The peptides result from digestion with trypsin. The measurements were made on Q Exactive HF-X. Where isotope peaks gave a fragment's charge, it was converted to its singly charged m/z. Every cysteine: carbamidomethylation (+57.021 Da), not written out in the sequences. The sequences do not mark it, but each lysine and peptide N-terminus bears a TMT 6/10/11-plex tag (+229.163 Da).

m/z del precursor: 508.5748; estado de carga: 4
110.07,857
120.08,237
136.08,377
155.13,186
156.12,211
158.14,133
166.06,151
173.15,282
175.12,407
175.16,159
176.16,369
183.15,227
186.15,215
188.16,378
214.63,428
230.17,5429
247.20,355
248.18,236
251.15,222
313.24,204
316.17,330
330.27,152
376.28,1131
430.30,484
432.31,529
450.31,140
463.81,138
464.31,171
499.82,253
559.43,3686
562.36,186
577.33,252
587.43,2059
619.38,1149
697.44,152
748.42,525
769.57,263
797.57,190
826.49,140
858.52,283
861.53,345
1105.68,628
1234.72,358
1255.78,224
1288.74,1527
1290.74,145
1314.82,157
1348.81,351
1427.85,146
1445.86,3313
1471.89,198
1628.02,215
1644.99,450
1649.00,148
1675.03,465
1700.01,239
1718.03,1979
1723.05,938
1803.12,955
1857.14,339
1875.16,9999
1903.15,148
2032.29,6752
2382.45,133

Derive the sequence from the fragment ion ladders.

The precursor's neutral mass is 2030.270 Da, given m/z 508.5748 and charge 4+.

y-ion series, C-terminus onward, starting at 19.018 (water plus a proton):
y1 376.28: +357.26 = K(+229.16)
y2 562.36: +186.08 = W
y3 619.38: +57.02 = G
y4 748.42: +129.04 = E
y5 1105.68: +357.26 = K(+229.16)
y6 1234.72: +129.04 = E
Delta mass, final y ion to intact peptide (MH+): 796.56 = a gap (residues unknown)

Beginning at a proton (1.007), read the b ions from the N-terminus:
b1 587.43: +586.42 = K(+229.16) with the terminal +229.16
b3 797.57: +210.14 = perhaps L/I + P (order unknown)

So far the sequence reads K<gap 210.14>EKEGWK, with masses in place of the unread parts.

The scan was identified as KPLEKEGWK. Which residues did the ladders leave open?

PL accounts for the 210.14 gap (calc. 210.137).
Peptide mass: 2030.270 Da (calculated).

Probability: 0.99
Ions assigned: y1 at 376.28; y2 at 562.36; y3 at 619.38; y4 at 748.42; y5 at 1105.68; y6 at 1234.72; b1 at 587.43; b3 at 797.57; b4^2+ at 463.81; a1 at 559.43; a3 at 769.57; tag ion at 230.17